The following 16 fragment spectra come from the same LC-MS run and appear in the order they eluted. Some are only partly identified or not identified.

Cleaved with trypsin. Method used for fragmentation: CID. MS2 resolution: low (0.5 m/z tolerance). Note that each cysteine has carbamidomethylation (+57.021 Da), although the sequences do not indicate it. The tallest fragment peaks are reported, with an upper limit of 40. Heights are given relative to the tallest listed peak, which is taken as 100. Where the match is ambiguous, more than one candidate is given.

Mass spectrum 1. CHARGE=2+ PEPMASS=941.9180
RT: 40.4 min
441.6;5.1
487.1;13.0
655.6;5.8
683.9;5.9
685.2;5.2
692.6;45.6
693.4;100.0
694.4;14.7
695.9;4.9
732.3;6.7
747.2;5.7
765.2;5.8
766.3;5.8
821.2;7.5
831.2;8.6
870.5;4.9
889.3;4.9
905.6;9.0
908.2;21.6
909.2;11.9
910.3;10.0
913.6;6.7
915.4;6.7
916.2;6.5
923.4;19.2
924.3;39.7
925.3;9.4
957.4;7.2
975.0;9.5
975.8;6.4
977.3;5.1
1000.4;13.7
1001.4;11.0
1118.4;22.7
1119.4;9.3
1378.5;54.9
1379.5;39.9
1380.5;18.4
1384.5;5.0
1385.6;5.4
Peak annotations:
| m/z | ion |
|---|---|
| 487.1 | b5-H2O |
| 747.2 | b7-H2O |
| 765.2 | b7 |
| 821.2 | y7 |
| 908.2 | y8 |
| 909.2 | y8 isotope |
| 957.4 | b9-H2O |
| 1118.4 | y10 |
| 1119.4 | y10 isotope |
| 1378.5 | y12 |
| 1379.5 | y12 isotope |
Ranked matches:
1) CGTSVPYPISPNTDCSK [very likely, 90%]
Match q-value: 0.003
Precursor neutral mass: 1881.821 Da

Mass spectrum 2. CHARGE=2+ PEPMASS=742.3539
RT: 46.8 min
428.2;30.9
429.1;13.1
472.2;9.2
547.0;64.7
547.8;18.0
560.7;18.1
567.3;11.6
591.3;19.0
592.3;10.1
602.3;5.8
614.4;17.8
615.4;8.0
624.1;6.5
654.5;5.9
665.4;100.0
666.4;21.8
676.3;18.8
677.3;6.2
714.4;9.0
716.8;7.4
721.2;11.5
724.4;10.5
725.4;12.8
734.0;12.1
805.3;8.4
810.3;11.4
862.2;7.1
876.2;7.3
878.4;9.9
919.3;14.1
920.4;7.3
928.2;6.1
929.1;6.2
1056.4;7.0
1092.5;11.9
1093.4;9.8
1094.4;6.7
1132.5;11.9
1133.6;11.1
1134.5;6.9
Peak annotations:
| m/z | ion |
|---|---|
| 428.2 | y4 |
| 591.3 | y5 |
| 805.3 | y7 |
| 876.2 | b8-NH3 |
| 1056.4 | b9 |
Ranked matches:
1) FLGNSCDVYPVGR [very likely, 90%]
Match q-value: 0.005
Precursor neutral mass: 1482.693 Da

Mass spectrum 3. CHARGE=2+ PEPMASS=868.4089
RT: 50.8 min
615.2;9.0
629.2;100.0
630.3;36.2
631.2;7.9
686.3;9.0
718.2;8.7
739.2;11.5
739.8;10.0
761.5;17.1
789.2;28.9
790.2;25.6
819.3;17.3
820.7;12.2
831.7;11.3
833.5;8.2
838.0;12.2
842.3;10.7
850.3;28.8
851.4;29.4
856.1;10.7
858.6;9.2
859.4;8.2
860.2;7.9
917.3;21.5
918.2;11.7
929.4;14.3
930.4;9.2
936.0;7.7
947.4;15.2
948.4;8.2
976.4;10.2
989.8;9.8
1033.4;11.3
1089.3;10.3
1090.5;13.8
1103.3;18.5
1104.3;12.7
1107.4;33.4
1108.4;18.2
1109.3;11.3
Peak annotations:
| m/z | ion |
|---|---|
| 615.2 | b6-H2O |
| 629.2 | y6 |
| 630.3 | y6 isotope |
| 686.3 | b7-H2O |
| 761.5 | y15^2+ |
| 789.2 | y7 |
| 819.3 | b8 |
| 842.3 | y8-H2O |
| 917.3 | y9 |
| 918.2 | y9 isotope |
| 929.4 | b10-H2O |
| 930.4 | b10-H2O isotope |
| 947.4 | b10 |
| 948.4 | b10 isotope |
| 1103.3 | y11 |
| 1104.3 | y11 isotope |
| 1107.4 | b11 |
| 1108.4 | b11 isotope |
Ranked matches:
1) TLSFAIADGACPGNEGR [very likely, 90%]
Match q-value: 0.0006
Precursor neutral mass: 1734.803 Da

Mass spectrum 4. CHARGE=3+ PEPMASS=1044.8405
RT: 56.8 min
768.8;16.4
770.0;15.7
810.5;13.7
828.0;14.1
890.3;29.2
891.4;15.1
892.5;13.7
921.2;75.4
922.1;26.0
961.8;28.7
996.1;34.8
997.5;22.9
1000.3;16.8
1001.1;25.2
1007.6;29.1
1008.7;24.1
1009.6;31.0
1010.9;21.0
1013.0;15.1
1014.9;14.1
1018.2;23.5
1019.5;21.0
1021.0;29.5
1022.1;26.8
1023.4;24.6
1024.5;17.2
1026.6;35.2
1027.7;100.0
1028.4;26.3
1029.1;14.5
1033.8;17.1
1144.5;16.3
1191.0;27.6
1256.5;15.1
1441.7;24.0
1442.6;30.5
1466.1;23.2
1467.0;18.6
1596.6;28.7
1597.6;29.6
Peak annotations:
| m/z | ion |
|---|---|
| 768.8 | b13^2+ |
| 890.3 | b7 |
| 1000.3 | b8-H2O |
| 1018.2 | b8 |
| 1191.0 | y21^2+ |
| 1256.5 | y10 |
| 1441.7 | y25^2+ |
| 1442.6 | y12 |
| 1596.6 | y14 |
| 1597.6 | y14 isotope |
Ranked matches:
1) IHNCEVHQGEFGKPGSVIFWNYTLDGK [very likely, 90%]
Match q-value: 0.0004
Precursor neutral mass: 3131.500 Da

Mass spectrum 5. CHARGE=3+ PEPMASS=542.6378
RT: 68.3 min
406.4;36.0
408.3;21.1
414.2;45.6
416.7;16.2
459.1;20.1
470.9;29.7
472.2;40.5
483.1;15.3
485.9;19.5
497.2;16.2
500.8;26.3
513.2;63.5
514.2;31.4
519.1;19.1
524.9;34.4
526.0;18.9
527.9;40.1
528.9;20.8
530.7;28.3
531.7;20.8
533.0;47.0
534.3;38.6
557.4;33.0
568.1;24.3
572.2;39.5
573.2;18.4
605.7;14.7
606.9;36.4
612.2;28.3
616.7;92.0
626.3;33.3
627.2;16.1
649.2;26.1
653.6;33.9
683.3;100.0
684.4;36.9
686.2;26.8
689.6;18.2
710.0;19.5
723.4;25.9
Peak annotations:
| m/z | ion |
|---|---|
| 406.4 | y8^2+ |
| 408.3 | b7^2+ |
| 414.2 | y4 |
| 459.1 | b4 |
| 470.9 | y9^2+ |
| 472.2 | b8^2+ |
| 500.8 | b9^2+ |
| 513.2 | y5 |
| 527.9 | y10^2+ |
| 557.4 | b10^2+ |
| 572.2 | b5 |
| 573.2 | b5 isotope |
| 606.9 | b11^2+ |
| 626.3 | y6 |
| 627.2 | y6 isotope |
| 683.3 | y7 |
| 684.4 | y7 isotope |
| 686.2 | b6 |
Ranked matches:
1) MVDILNEQGIVPGIK [near certain, 99%]
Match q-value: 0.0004
Precursor neutral mass: 1624.892 Da

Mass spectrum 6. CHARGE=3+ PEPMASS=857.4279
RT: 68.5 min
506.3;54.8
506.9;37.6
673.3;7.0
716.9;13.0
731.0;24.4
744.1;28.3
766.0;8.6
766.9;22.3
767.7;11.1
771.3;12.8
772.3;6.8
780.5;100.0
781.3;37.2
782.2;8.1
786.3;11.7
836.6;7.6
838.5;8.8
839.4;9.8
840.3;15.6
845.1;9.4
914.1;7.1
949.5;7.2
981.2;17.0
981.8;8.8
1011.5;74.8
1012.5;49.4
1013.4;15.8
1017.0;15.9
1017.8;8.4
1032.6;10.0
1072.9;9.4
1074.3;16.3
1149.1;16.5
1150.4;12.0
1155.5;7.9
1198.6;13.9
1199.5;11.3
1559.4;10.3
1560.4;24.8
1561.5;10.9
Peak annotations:
| m/z | ion |
|---|---|
| 506.3 | y9^2+ |
| 673.3 | y6 |
| 731.0 | b13^2+ |
| 771.3 | b14-H2O^2+ |
| 780.5 | b14^2+ |
| 786.3 | y7 |
| 914.1 | y8 |
| 949.5 | b17^2+ |
| 981.2 | y18^2+ |
| 1011.5 | y9 |
| 1012.5 | y9 isotope |
| 1017.0 | y19^2+ |
| 1072.9 | y20^2+ |
| 1149.1 | b21^2+ |
| 1198.6 | b22^2+ |
| 1559.4 | b14 |
Ranked matches:
1) DFYIAGESYGGHYVPQLSQAIVR [very likely, 90%]
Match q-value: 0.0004
Precursor neutral mass: 2569.262 Da

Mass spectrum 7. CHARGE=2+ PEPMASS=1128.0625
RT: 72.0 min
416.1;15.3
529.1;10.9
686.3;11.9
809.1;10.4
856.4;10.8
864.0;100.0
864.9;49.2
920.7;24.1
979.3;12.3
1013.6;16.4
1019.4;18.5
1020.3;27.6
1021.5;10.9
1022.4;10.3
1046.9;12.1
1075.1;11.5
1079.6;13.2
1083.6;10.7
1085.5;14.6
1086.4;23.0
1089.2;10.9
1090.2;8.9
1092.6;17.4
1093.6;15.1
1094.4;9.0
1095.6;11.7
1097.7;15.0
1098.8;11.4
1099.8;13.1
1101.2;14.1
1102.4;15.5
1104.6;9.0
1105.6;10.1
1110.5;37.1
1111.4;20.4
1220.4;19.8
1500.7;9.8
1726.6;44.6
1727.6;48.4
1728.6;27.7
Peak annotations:
| m/z | ion |
|---|---|
| 416.1 | b3 |
| 529.1 | b4 |
| 864.0 | y18^2+ |
| 920.7 | y19^2+ |
| 1013.6 | y20^2+ |
| 1019.4 | y11 |
| 1095.6 | a10 |
| 1105.6 | b10-H2O |
| 1500.7 | y16 |
| 1726.6 | y18 |
| 1727.6 | y18 isotope |
Ranked matches:
1) DNWLPEGPITIGVTSGASTPDK [very likely, 90%]
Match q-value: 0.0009
Precursor neutral mass: 2254.110 Da

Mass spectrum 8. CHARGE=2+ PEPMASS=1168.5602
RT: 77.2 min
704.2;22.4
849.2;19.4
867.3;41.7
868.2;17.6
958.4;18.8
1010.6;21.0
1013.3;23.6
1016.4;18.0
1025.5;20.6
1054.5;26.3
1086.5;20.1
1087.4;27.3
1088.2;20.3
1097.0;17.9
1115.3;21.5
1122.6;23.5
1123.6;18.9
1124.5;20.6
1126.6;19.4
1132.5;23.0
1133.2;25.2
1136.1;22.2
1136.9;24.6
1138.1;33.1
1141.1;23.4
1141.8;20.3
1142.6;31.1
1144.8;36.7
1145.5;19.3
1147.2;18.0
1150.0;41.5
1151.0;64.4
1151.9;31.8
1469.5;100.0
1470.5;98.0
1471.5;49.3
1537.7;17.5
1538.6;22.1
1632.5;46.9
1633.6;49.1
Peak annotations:
| m/z | ion |
|---|---|
| 704.2 | b7 |
| 849.2 | b8-H2O |
| 867.3 | b8 |
| 868.2 | b8 isotope |
| 1016.4 | y9 |
| 1054.5 | y20^2+ |
| 1087.4 | y10 |
| 1088.2 | y10 isotope |
| 1469.5 | y14 |
| 1470.5 | y14 isotope |
| 1632.5 | y15 |
| 1633.6 | y15 isotope |
Ranked matches:
1) DIFGDGVYPDVAATNLYYGGTK [toss-up, 60%]
2) none of these [toss-up, 40%]
Precursor neutral mass: 2335.106 Da

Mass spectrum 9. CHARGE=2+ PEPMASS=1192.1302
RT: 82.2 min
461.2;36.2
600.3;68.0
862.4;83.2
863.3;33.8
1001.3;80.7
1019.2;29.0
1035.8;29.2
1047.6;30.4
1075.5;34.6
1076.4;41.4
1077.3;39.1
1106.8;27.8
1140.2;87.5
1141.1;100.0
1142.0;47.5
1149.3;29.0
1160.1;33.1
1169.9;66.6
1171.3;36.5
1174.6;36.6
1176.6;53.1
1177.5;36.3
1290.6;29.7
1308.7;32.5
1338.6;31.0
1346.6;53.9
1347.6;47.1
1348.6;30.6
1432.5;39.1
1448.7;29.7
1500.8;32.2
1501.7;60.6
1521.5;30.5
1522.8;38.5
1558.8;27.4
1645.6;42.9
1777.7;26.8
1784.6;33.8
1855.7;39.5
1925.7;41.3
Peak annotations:
| m/z | ion |
|---|---|
| 600.3 | y5 |
| 862.4 | y7 |
| 863.3 | y7 isotope |
| 1019.2 | b9-H2O |
| 1075.5 | y9 |
| 1076.4 | b10-H2O |
| 1176.6 | y10 |
| 1177.5 | y10 isotope |
| 1290.6 | b12-H2O |
| 1308.7 | b12 |
| 1346.6 | y12 |
| 1347.6 | y12 isotope |
| 1558.8 | y14-H2O |
Ranked matches:
1) TYTQIAEETGLTNVYVAQLLR [very likely, 90%]
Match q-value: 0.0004
Precursor neutral mass: 2382.246 Da

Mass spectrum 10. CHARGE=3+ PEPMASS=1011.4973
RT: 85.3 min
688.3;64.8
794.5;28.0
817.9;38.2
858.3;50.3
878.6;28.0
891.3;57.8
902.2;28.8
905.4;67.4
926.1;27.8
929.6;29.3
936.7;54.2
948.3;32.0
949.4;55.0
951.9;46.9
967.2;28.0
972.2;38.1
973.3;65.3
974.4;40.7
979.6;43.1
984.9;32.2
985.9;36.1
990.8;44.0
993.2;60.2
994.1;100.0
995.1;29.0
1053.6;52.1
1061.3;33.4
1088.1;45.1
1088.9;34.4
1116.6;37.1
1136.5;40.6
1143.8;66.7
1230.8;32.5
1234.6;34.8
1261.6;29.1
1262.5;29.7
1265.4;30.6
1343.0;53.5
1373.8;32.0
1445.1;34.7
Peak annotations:
| m/z | ion |
|---|---|
| 688.3 | y6 |
| 817.9 | b15^2+ |
| 858.3 | y8 |
| 891.3 | b16^2+ |
| 902.2 | y15^2+ |
| 949.4 | b17^2+ |
| 973.3 | y9 |
| 974.4 | y9 isotope |
| 1088.1 | b19^2+ |
| 1116.6 | b20^2+ |
| 1136.5 | y10 |
| 1230.8 | b22^2+ |
Ranked matches:
1) GFDPFGLAKPAEYLQFDYDGLDQNLAK [very likely, 90%]
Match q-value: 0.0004
Precursor neutral mass: 3031.470 Da

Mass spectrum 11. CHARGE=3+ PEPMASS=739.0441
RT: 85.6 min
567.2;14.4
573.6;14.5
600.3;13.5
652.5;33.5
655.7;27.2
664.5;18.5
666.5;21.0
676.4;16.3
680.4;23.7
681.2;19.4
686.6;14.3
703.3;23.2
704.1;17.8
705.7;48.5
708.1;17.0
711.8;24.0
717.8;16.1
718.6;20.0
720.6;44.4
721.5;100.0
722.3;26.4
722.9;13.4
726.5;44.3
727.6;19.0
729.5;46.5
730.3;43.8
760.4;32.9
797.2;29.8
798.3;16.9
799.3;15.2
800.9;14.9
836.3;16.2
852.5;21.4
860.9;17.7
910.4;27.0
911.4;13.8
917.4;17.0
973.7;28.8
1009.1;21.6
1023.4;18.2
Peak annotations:
| m/z | ion |
|---|---|
| 573.6 | y9^2+ |
| 600.3 | b11^2+ |
| 705.7 | y18^3+ |
| 760.4 | y12^2+ |
| 852.5 | y14^2+ |
| 973.7 | y16^2+ |
| 1009.1 | y17^2+ |
Ranked matches:
1) TPANQAIFQVESEVEHIFR [very likely, 90%]
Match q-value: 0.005
Precursor neutral mass: 2214.110 Da

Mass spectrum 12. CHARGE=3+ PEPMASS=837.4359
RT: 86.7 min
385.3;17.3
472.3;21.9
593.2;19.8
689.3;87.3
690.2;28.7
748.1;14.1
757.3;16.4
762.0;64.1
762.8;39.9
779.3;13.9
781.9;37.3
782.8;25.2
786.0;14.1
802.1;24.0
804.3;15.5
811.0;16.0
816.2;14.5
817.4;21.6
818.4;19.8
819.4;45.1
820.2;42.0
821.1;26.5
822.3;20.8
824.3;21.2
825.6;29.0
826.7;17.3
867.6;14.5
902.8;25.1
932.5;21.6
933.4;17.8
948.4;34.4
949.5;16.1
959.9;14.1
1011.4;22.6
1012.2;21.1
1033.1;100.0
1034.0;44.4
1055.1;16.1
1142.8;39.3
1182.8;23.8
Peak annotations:
| m/z | ion |
|---|---|
| 593.2 | y5 |
| 748.1 | y14^2+ |
| 781.9 | b15^2+ |
| 819.4 | y16^2+ |
| 867.6 | y17^2+ |
| 902.8 | b18^2+ |
| 948.4 | y9 |
| 949.5 | y9 isotope |
| 959.9 | b19^2+ |
| 1033.1 | b20^2+ |
| 1182.8 | b23^2+ |
Ranked matches:
1) YGNIEISPAAGVLNYGQGLFEGLK [very likely, 90%]
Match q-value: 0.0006
Precursor neutral mass: 2509.286 Da

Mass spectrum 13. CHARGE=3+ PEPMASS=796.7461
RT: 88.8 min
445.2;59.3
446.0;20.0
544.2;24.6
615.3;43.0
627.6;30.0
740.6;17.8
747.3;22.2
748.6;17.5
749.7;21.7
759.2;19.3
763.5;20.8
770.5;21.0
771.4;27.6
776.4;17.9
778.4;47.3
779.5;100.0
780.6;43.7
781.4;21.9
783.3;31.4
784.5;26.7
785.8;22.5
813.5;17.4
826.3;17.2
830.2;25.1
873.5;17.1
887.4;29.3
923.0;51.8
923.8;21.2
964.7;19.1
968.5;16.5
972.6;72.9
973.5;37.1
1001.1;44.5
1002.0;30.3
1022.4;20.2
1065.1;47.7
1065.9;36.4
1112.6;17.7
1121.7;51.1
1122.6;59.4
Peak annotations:
| m/z | ion |
|---|---|
| 445.2 | y4 |
| 446.0 | y4 isotope |
| 544.2 | y5 |
| 615.3 | y6 |
| 627.6 | b11^2+ |
| 776.4 | y14^2+ |
| 778.4 | y7 |
| 887.4 | b15^2+ |
| 923.0 | b16^2+ |
| 968.5 | b8 |
| 972.6 | b17^2+ |
| 1001.1 | b18^2+ |
| 1022.4 | y9 |
| 1065.1 | b19^2+ |
| 1112.6 | b20-H2O^2+ |
| 1121.7 | b20^2+ |
Ranked matches:
1) KGYEVLFMVDAIDEYAVGQLK [near certain, 99%]
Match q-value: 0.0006
Precursor neutral mass: 2387.216 Da

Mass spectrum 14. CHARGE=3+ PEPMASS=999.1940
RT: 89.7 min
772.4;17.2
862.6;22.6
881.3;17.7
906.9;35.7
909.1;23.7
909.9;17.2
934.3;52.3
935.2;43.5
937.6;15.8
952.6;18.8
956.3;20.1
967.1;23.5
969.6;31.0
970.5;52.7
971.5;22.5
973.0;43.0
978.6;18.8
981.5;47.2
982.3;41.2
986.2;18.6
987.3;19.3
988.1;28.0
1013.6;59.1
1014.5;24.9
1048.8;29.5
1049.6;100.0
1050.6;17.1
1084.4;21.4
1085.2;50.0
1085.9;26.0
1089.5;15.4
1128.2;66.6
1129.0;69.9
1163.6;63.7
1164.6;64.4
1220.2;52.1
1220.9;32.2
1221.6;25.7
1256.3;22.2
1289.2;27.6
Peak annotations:
| m/z | ion |
|---|---|
| 862.6 | y15^2+ |
| 881.3 | b10-H2O |
| 934.3 | y17^2+ |
| 970.5 | b11 or y18^2+ |
| 1013.6 | y19^2+ |
| 1084.4 | y21^2+ |
| 1128.2 | y22^2+ |
| 1163.6 | y23^2+ |
| 1220.2 | y24^2+ |
Ranked matches:
1) LALSTAIASAASAGSSIVVEEFGDKFTQPK [very likely, 90%]
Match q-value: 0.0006
Precursor neutral mass: 2994.560 Da

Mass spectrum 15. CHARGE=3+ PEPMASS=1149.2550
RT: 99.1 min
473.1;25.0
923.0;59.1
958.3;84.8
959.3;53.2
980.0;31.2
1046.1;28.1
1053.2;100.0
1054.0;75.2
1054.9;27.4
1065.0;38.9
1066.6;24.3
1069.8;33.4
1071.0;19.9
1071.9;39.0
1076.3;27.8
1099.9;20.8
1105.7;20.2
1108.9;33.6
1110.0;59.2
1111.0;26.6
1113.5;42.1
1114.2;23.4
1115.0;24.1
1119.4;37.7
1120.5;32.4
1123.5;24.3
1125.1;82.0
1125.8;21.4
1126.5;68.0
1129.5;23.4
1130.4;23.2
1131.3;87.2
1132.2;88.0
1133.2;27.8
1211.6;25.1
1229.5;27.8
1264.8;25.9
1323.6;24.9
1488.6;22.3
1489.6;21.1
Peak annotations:
| m/z | ion |
|---|---|
| 473.1 | y4 |
| 923.0 | y16^2+ |
| 958.3 | y8 |
| 959.3 | y8 isotope |
| 1053.2 | y18^2+ |
| 1110.0 | y19^2+ |
| 1129.5 | b11 |
| 1211.6 | b12-NH3 |
| 1488.6 | y13 or b14 |
Ranked matches:
1) SIGQASETLLEVLFLNNQLSGCLPCEVGQLR [very likely, 90%]
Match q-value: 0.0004
Precursor neutral mass: 3444.743 Da

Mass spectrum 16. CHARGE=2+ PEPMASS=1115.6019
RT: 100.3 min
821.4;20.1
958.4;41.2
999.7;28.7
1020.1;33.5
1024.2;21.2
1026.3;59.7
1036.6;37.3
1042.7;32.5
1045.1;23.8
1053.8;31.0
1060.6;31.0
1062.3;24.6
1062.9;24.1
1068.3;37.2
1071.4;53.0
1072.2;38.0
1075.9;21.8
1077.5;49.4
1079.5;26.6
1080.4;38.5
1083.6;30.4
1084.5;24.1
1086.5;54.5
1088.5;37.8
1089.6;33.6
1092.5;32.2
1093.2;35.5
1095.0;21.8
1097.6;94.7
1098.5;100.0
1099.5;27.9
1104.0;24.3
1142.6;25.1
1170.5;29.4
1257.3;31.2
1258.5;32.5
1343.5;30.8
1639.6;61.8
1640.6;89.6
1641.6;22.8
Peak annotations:
| m/z | ion |
|---|---|
| 958.4 | y10 |
| 1071.4 | y11 |
| 1072.2 | y11 isotope |
| 1142.6 | b11-NH3 |
| 1170.5 | y12 |
| 1257.3 | y13 |
| 1639.6 | y17 |
Ranked matches:
1) QLDYAPATISVLEEIVGAVGGK [toss-up, 60%]
2) none of these [toss-up, 40%]
Precursor neutral mass: 2229.189 Da